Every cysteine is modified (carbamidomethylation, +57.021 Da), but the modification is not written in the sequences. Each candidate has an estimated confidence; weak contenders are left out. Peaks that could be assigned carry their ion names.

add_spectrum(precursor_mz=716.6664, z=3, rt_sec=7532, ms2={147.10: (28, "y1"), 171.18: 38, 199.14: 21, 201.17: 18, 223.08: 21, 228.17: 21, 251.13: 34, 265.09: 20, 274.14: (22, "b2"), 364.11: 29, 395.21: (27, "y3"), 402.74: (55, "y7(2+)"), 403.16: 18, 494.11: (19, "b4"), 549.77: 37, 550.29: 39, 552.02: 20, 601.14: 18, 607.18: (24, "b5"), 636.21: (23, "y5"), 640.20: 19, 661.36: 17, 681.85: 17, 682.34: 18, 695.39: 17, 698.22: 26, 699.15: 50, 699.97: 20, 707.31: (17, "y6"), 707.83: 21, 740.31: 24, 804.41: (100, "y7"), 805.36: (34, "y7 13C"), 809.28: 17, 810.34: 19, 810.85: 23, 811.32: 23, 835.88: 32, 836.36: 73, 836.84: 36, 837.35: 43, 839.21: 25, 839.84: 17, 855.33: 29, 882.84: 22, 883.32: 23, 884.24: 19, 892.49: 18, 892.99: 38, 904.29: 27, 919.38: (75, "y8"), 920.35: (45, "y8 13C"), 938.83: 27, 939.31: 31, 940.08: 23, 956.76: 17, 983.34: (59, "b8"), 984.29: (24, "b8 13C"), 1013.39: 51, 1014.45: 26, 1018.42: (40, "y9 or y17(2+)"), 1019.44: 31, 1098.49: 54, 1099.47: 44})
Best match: LCYGLNM[+15.9949]DFVDPAQITM[+15.9949]K (99%)
Mods: oxidation on M7 and oxidation on M17 | Formula: C93H146N22O30S3 | Calculated monoisotopic mass: 2146.9737 Da | Error: +1.7 ppm | Share of listed intensity explained: 30% | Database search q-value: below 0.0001 | Protein: Ribonucleoside-diphosphate reductase large subunit (Rrm1, P07742) | Residues: 25-42 | Observed mass: 2146.977 Da

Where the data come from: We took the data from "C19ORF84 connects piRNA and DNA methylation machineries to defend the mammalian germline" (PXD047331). Sample species: Mus musculus. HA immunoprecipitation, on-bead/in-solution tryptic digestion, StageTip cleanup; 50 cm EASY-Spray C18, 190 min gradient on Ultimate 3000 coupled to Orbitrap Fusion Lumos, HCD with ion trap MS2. Digestion of the proteins employed trypsin. The instrument was Orbitrap Fusion Lumos, and the fragmentation method was HCD. Low-resolution MS/MS; allow 0.5 m/z on fragment masses.